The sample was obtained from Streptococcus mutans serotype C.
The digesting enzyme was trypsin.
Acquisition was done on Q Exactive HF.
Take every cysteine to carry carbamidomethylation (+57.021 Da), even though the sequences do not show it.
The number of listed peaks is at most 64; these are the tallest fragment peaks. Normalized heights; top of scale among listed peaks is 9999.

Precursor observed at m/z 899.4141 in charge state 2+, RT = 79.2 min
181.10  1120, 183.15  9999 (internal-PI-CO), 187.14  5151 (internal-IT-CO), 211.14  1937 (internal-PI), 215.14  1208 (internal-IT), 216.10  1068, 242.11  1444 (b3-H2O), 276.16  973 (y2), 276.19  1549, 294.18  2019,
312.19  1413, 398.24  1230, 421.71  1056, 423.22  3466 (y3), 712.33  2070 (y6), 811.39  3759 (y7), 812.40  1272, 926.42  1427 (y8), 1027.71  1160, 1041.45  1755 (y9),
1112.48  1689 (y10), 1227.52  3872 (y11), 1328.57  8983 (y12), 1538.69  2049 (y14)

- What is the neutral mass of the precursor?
  Neutral mass = 2 × (m/z − 1.00728) = 1796.814 Da.

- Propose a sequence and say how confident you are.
  ASTPITDADDVGTMFEK
Chance of being right: 99%

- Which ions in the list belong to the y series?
  y2, y3, y6, y7, y8, y9, y10, y11, y12 and y14.